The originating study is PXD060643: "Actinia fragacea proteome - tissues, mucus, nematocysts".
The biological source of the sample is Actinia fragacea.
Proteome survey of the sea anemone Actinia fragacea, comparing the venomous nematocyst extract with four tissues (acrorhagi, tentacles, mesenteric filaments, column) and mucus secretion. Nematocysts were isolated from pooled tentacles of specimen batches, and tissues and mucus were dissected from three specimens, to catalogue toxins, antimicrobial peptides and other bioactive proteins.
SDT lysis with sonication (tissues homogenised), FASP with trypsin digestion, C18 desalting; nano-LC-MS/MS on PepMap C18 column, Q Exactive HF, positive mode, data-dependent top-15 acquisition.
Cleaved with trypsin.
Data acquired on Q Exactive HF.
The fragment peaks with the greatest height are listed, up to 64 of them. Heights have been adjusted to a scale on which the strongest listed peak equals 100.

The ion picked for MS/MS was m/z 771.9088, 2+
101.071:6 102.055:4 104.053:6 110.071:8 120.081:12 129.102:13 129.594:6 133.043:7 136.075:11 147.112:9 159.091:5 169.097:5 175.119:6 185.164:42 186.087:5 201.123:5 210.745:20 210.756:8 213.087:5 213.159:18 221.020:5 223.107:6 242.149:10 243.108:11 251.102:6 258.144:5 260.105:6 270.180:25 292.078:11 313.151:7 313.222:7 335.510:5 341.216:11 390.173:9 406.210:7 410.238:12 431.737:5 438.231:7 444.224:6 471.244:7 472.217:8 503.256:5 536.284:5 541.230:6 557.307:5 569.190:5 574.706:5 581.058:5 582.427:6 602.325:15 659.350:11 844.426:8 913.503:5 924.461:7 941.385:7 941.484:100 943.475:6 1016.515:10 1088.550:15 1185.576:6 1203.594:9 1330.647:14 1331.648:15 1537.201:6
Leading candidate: VIGANFPANGPVMQK (0.99)
Modified residues: none
Calculated mass: 1541.8024 Da
Precursor error: +0.4 ppm
Bond coverage: 10 of 14
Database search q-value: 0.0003
Observed mass: 1541.803 Da
Order not shown by the fragments: V1-I2, A8-N9, P11-V12, M13-Q14
Fragment matches: 147.112 [y1+]; 406.210 [y3+]; 659.350 [y6+]; 844.426 [y8+]; 471.244 [y9++]; 1088.550 [y10+]; 1330.647 [y13+]; 213.159 [b2+]; 270.180 [b3+]; 341.216 [b4+]; 602.325 [b6+]; 941.484 [b10+]; 129.102 [y1-H2O+]; 258.144 [y2-NH3+]; 438.231 [b5-NH3+]; 185.164 [a2+]; 313.222 [a4+]; 169.097 [internal PA]; 186.087 [internal AN]; 242.149 [internal IGA]; 243.108 [internal GAN]; 260.105 [internal MQ]; 390.173 [internal GANF]; 101.071 [Imm-Q]; 104.053 [Imm-M]; 120.081 [Imm-F]; 1331.648 [y13+ isotope]